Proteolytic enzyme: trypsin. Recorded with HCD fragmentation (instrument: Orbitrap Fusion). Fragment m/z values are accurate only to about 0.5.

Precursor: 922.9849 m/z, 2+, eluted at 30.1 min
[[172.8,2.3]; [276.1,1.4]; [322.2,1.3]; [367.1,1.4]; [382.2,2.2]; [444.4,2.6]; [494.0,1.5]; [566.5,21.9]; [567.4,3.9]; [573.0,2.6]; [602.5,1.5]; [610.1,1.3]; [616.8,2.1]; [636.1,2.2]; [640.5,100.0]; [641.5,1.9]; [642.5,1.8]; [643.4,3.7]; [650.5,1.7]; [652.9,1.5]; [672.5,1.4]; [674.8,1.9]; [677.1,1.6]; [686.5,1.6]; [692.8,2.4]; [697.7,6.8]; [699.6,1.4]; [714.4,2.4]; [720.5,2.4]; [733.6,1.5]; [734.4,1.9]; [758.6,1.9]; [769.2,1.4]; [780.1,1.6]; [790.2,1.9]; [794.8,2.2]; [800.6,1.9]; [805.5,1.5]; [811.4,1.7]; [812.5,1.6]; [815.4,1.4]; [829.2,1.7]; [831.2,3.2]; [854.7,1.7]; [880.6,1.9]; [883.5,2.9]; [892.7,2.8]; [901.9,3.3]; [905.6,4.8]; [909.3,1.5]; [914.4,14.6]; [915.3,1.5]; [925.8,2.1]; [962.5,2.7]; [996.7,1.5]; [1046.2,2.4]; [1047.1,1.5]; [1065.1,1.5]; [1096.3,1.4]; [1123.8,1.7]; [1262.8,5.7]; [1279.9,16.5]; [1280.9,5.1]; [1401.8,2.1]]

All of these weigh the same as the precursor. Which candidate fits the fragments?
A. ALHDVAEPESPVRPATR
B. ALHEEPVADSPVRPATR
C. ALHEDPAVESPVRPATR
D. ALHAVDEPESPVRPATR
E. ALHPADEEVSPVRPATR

ALHEDPAVESPVRPATR, choice C.

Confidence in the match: 99%
Peak labels: y(4) at 444.4, b(5) at 566.5, b(5)+i at 567.4, y(12)(2+) at 640.5, y(15)(2+) at 831.2, y(8) at 883.5, precursor-H2O(2+) at 914.4, b(9) at 962.5, y(12)-NH3 at 1262.8, y(12) at 1279.9, y(12)+i at 1280.9, b(13) at 1401.8